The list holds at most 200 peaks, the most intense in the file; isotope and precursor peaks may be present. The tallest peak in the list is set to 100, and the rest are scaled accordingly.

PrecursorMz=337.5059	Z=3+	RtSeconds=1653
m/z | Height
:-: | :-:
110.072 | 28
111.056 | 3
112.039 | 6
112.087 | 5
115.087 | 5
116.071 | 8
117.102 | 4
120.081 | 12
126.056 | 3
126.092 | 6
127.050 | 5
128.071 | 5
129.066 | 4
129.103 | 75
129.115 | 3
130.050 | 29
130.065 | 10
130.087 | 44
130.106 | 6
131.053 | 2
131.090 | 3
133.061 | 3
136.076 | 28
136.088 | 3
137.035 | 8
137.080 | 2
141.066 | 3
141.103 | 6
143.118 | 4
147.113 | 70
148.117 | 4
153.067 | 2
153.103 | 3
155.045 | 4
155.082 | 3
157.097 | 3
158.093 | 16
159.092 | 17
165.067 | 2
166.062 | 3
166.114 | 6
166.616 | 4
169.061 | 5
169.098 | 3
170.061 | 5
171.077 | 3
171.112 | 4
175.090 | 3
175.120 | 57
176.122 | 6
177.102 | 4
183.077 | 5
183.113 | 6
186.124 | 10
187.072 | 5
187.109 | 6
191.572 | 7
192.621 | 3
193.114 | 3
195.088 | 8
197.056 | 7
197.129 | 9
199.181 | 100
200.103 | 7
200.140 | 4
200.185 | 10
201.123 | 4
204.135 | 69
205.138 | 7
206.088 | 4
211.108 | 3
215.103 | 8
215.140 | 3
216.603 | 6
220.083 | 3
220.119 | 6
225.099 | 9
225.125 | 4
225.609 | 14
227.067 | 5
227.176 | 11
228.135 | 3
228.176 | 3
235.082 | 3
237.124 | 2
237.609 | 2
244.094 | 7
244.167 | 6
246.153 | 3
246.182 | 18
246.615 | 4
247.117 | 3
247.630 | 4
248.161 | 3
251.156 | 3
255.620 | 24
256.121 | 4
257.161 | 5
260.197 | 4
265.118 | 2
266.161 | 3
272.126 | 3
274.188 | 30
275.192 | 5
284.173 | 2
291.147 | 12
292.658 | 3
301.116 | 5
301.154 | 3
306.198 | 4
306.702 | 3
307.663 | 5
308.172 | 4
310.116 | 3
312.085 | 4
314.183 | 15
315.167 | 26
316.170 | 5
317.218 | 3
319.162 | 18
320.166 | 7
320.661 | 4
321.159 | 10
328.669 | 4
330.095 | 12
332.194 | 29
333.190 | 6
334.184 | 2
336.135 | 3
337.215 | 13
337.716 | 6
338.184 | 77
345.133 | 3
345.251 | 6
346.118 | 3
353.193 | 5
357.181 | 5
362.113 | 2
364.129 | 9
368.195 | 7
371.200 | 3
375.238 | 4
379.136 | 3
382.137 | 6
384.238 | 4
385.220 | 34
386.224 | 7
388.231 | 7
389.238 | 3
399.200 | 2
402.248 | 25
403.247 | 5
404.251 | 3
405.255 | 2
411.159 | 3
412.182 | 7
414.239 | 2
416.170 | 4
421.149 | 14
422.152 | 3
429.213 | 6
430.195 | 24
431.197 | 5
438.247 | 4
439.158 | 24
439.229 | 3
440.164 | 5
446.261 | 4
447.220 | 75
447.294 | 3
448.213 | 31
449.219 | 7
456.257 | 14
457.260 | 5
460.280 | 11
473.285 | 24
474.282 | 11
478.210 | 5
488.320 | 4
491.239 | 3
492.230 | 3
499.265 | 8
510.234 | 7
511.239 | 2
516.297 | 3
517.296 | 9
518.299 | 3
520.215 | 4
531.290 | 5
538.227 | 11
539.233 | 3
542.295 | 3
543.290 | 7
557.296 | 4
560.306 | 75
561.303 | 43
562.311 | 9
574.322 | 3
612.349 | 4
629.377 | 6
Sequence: [Acetyl]-DSHGVAQVR [moderate, 80%]; else anything else [very low, 20%]
Measured neutral mass: 1009.496 Da
Assigned peaks: 110.072 -> immonium H, 112.087 -> immonium R-NH3, 129.115 -> immonium R, 130.050 -> a1+, 158.093 -> y1-NH3+, 175.120 -> y1+, 176.122 -> y1+ iso1, 191.572 -> b3++, 193.114 -> y3-NH3++, 220.083 -> b4++, 227.067 -> b2-H2O+, 228.135 -> internal-GVA, 257.161 -> y2-NH3+, 274.188 -> y2+, 275.192 -> y2+ iso1, 364.129 -> b3-H2O+, 382.137 -> b3+, 384.238 -> y3-H2O+, 385.220 -> y3-NH3+, 386.224 -> y3-NH3+ iso1, 402.248 -> y3+, 421.149 -> b4-H2O+, 422.152 -> b4-H2O+ iso1, 439.158 -> b4+, 440.164 -> b4+ iso1, 456.257 -> y4-NH3+, 457.260 -> y4-NH3+ iso1, 473.285 -> y4+, 510.234 -> a5+, 511.239 -> a5+ iso1, 520.215 -> b5-H2O+, 538.227 -> b5+, 539.233 -> b5+ iso1, 612.349 -> y6-NH3+, 629.377 -> y6+

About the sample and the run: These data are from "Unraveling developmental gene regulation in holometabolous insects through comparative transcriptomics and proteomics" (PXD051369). Biological source: Bombyx mori. Experimental condition: material: whole animal; time: pupa, day 3 post-pupation; stage: pupa. Digestion was done with trypsin. Instrument: Orbitrap Exploris 480 (fragmentation by HCD).